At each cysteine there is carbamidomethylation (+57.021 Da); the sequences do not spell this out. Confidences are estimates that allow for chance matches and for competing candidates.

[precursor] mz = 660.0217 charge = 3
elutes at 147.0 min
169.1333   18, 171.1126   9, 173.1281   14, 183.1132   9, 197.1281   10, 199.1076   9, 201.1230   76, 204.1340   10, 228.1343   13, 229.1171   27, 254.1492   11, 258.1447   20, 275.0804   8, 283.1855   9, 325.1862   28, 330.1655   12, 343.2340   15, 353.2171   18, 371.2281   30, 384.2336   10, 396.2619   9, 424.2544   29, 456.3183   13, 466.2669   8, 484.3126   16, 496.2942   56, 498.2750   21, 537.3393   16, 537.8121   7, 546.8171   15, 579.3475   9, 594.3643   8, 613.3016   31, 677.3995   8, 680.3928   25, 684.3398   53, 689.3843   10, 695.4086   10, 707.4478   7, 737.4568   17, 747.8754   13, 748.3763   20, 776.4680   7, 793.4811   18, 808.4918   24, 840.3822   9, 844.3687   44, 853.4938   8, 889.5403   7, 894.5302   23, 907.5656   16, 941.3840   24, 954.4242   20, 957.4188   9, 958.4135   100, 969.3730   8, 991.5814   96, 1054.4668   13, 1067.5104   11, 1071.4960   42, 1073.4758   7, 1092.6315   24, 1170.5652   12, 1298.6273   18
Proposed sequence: ISLGLPVGAVINCADNTGAK[Label:13C(6)15N(2)]
Est. probability: 99%
Close rivals: none close
Modified residues: a heavy SILAC label on K20
Chemical formula: C78[13C]6H144N22[15N]2O28S
Calculated mass: 1977.0445 Da
Share of listed intensity explained: 63%
Cleavages seen: 14 of 19
Protein match: Large ribosomal subunit protein uL14 (RPL23, P62829)
Neutral mass: 1977.043 Da
Residues whose order the peaks leave open: I1-S2, L3-G4, P6-V7, G18-K20
Ion assignments: y9 = 958.4135, b2 = 201.1230, y7 = 684.3398, y8 = 844.3687, y10 = 1071.4960, y6 = 613.3016, b4 = 371.2281, internal PVGAV = 424.2544, internal PVGA = 325.1862, y9-NH3 = 941.3840, b9 = 808.4918, y5 = 498.2750, y15^2+i = 748.3763, internal SLG = 258.1447, internal PV-CO = 169.1333, y13 = 1298.6273, b4-H2O = 353.2171, b8 = 737.4568, b5 = 484.3126, b10 = 907.5656, internal PVGAVI = 537.3393, a4 = 343.2340, a2 = 173.1281, a5 = 456.3183, y15^2 = 747.8754, internal IN = 228.1343, y10-NH3 = 1054.4668, y11 = 1170.5652, internal PVG = 254.1492, y4 = 384.2336, internal PV = 197.1281, y3 = 283.1855, b2-H2O = 183.1132, internal LG = 171.1126, internal NC = 275.0804

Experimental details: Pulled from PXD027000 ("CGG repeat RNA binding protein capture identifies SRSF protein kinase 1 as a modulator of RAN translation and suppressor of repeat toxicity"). The specimen is from Homo sapiens. Protease used: trypsin. Spectra from Orbitrap Fusion, fragmentation method HCD.